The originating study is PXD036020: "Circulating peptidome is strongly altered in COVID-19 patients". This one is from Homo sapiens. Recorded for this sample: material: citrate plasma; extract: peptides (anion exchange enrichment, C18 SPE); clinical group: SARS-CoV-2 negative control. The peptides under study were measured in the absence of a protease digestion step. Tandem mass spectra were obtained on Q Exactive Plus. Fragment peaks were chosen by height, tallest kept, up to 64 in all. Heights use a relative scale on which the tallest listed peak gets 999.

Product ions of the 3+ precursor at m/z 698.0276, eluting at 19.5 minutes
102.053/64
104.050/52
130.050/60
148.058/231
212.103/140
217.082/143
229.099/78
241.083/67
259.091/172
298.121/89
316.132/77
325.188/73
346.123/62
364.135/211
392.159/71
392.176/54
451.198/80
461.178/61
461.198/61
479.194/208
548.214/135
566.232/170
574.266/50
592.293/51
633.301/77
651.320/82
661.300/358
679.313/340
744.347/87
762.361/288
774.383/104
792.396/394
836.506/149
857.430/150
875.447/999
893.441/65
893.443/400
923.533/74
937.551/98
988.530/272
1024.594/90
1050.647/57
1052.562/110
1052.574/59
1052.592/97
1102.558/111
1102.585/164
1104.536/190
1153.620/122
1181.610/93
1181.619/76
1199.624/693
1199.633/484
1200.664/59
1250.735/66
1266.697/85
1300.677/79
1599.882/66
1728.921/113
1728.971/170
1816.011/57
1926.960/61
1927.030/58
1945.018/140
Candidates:
* SPMYSIITPNILRLESEE: confident, 99%
Mods: none
Molecular formula: C92H150N22O31S
Bonds covered: 13 of 17
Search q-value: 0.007
Protein: Complement C3 (C3, P01024)
Measured neutral mass: 2091.061 Da
What each peak is: {"148.058": "y1", "364.135": "y3", "762.361": "y6", "875.447": "y7", "988.530": "y8", "1102.585": "y9", "1199.624": "y10", "1300.677": "y11", "316.132": "b3", "479.194": "b4", "566.232": "b5", "679.313": "b6", "792.396": "b7", "893.443": "b8", "1104.536": "b10", "1599.882": "b14", "1728.921": "b15", "1945.018": "b17", "130.050": "y1-H2O", "259.091": "y2-H2O", "346.123": "y3-H2O", "744.347": "y6-H2O", "857.430": "y7-H2O", "1181.619": "y10-H2O", "298.121": "b3-H2O", "461.178": "b4-H2O", "548.214": "b5-H2O", "661.300": "b6-H2O", "774.383": "b7-H2O", "451.198": "a4", "651.320": "a6", "212.103": "internal PN", "217.082": "internal ES", "229.099": "internal PM", "325.188": "internal PNI", "102.053": "imm E"}